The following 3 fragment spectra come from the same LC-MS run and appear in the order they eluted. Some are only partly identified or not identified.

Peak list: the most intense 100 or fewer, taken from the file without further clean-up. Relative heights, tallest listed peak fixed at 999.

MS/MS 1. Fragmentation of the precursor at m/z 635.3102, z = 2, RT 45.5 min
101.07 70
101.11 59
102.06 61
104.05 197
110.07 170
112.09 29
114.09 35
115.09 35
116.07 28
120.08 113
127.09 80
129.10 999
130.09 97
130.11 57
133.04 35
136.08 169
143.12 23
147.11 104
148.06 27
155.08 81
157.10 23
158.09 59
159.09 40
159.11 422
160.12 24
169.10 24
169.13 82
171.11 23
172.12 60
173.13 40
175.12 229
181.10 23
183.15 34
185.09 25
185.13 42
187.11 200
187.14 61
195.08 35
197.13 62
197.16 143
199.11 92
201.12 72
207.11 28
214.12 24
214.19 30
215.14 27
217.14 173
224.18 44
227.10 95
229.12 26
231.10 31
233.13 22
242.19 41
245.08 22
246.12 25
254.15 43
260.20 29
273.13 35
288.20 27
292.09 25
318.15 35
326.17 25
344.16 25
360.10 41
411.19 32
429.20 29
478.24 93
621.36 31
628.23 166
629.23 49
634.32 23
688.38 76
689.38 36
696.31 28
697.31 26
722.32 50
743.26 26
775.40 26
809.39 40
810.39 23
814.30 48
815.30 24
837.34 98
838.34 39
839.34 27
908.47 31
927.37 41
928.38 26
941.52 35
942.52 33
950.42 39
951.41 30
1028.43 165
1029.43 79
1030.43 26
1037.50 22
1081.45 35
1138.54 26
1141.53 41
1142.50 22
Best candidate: KITIADC[+57.0215]GQLE, carrying a sodium ion in place of a proton (+21.982 Da) at an undetermined site (0.40)
Labelled peaks: y3 = 411.19, y5 = 628.23, y6 = 743.26, y7 = 814.30, y8 = 927.37, y9 = 1028.43, y10 = 1141.53, b2 = 242.19, b2-H2O = 224.18, a1 = 101.11, a2 = 214.19, Imm-Q = 101.07, Imm-C(cam) = 133.04, y5 M+1 = 629.23, y7 M+1 = 815.30, y8 M+1 = 928.38, y9 M+1 = 1029.43, y9 M+2 = 1030.43

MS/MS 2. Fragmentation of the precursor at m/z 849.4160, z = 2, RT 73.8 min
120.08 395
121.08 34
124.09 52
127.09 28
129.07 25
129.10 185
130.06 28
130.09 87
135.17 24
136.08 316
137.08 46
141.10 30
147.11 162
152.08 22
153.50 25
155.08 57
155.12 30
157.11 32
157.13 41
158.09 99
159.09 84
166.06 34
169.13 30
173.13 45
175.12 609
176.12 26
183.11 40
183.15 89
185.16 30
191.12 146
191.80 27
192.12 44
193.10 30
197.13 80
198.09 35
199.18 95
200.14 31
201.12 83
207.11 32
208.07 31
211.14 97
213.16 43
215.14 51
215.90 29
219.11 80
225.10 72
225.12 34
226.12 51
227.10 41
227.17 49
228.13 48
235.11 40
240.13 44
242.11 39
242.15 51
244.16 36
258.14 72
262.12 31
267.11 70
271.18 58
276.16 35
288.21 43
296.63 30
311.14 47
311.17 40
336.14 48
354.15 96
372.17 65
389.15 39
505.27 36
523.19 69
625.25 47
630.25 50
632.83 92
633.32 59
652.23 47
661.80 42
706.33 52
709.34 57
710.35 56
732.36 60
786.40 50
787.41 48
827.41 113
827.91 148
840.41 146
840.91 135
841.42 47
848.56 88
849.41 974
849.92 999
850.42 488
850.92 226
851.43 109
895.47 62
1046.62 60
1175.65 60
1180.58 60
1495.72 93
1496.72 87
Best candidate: FSHEEIAMATVTALR and a sodium ion in place of a proton (+21.982 Da), position not fixed by the fragments (0.40)
Labelled peaks: y1 = 175.12, y2 = 288.21, y10 = 1046.62, y11 = 1175.65, y13++ = 732.36, b2 = 235.11, b3 = 372.17, b4 = 523.19, b5 = 652.23, y1-H2O = 157.11, y1-NH3 = 158.09, y2-NH3 = 271.18, b3-H2O = 354.15, a2 = 207.11, parent-H2O++ = 840.41, parent++ = 849.41, Imm-F = 120.08, Imm-F M+1 = 121.08, y1 M+1 = 176.12, parent-H2O++ M+1 = 840.91, parent-H2O++ M+2 = 841.42, parent++ M+1 = 849.92, parent++ M+2 = 850.42, parent++ M+3 = 850.92

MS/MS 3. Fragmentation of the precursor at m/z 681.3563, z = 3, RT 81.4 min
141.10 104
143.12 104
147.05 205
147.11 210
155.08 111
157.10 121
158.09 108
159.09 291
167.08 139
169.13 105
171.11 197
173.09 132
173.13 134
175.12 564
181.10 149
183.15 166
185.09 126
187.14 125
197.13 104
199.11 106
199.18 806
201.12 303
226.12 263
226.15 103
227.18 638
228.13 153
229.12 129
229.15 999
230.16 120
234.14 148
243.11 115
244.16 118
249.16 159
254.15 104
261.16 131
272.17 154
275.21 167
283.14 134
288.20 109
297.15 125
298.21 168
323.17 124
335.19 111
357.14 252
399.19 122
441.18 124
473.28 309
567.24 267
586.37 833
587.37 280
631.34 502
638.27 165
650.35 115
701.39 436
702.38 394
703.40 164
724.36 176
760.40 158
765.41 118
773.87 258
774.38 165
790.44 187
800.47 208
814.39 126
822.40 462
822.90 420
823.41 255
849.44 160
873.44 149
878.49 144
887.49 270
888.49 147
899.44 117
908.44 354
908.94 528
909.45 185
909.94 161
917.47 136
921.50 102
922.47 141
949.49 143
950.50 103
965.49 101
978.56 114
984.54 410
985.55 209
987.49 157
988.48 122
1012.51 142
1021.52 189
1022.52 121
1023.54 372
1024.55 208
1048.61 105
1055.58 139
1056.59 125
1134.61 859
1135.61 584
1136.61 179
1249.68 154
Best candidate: ILATPPQEDAPSVDIANIR and a sodium ion in place of a proton (+21.982 Da), position not fixed by the fragments (0.90)
Labelled peaks: y1 = 175.12, y2 = 288.20, y4 = 473.28, y5 = 586.37, y6 = 701.39, y7 = 800.47, y8 = 887.49, y9 = 984.54, y10 = 1055.58, y14++ = 773.87, y15++ = 822.40, y17++ = 908.44, b2 = 227.18, b3 = 298.21, y1-NH3 = 158.09, y17-H2O++ = 899.44, a2 = 199.18, parent++ = 1021.52, internal-PPQ = 323.17, internal-PSVD = 399.19, y5 M+1 = 587.37, y14++ M+1 = 774.38, y15++ M+1 = 822.90, y15++ M+2 = 823.41, y8 M+1 = 888.49, y17++ M+1 = 908.94, y17++ M+2 = 909.45, y9 M+1 = 985.55, y10 M+1 = 1056.59

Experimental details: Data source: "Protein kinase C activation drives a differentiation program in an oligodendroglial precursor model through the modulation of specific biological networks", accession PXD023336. In terms of species, the sample is from Homo sapiens. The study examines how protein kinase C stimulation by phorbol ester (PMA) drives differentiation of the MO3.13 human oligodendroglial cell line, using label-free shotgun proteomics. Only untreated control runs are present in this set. Recorded for this sample: strain: MO3.13 oligodendroglial cell line; material: cells; treatment: untreated control; medium: DMEM high glucose with 10% FBS. The peptides come from proteins digested with trypsin. The measurements used Q Exactive as the mass spectrometer and HCD for fragmentation.